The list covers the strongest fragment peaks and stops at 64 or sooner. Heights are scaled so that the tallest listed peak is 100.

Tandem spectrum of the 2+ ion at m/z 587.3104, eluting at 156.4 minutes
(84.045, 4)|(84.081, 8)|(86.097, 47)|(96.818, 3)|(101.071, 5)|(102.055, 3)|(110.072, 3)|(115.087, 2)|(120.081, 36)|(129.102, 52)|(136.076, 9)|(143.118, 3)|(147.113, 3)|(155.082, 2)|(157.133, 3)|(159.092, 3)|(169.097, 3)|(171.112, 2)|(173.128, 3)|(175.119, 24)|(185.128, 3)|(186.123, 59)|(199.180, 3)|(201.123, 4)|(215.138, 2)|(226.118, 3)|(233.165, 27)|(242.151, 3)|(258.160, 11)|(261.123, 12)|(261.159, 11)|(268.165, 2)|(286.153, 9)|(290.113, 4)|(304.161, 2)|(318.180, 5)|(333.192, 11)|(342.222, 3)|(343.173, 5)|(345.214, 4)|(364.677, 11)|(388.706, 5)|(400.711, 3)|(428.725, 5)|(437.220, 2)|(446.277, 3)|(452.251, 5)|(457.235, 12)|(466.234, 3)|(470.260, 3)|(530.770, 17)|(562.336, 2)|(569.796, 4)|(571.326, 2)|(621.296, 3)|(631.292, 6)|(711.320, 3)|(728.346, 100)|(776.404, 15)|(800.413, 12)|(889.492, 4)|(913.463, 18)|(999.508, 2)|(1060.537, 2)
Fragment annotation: 84.081 (immonium K-17) | 86.097 (immonium L/I) | 110.072 (immonium H) | 120.081 (immonium F) | 155.082 (internal PG) | 175.119 (y1) | 186.123 (internal GK) | 233.165 (a2) | 261.159 (b2) | 318.180 (b3) | 333.192 (internal FGK) | 364.677 (y6^2) | 428.725 (y7^2) | 437.220 (y3) | 446.277 (b4) | 457.235 (y8^2) | 530.770 (y9^2) | 631.292 (y5) | 711.320 (y6-17) | 728.346 (y6) | 913.463 (y8) | 999.508 (b9) | 1060.537 (y9)
Top candidate: LFGKPGHFDR (confidence 99%)
PTMs: none
Share of listed intensity explained: 64%
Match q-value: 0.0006
Specificity: one end was not made by the enzyme

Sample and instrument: Sample conditions: organism: Synechococcus; treatment: uninfected. Digestion of the proteins employed trypsin. The instrument was Q Exactive, and the fragmentation method was HCD.